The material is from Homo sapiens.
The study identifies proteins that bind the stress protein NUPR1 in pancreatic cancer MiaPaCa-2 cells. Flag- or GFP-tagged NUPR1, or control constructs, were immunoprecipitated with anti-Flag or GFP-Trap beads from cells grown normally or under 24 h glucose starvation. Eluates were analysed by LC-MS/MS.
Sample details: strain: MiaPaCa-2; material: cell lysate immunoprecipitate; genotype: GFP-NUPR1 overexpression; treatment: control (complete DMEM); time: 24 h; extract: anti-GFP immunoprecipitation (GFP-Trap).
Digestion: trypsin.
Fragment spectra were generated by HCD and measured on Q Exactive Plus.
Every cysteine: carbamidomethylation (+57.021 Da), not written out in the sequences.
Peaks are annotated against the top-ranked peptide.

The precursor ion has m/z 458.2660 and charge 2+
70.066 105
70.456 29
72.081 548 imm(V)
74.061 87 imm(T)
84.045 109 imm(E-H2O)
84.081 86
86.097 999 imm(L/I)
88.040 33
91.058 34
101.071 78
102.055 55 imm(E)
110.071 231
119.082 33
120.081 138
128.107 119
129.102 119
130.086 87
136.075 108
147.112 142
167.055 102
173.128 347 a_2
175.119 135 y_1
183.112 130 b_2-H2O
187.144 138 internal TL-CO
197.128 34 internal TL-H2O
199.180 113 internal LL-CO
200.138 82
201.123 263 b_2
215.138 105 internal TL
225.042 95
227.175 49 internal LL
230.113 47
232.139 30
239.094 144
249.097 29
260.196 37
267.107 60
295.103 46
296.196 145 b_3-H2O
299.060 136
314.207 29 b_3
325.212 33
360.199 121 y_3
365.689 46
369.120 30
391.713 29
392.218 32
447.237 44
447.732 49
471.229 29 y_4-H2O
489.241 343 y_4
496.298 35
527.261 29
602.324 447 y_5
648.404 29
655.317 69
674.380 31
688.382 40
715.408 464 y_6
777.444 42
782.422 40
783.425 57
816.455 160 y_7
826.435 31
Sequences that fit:
#1 VTLLEANR: firm
Modifications: none | Molecular formula: C39H70N12O13 | Calculated mass: 914.5185 Da | Precursor error: -1.2 ppm | Matched intensity: 63% | Neutral mass: 914.517 Da | Order taken from the database: A6-N7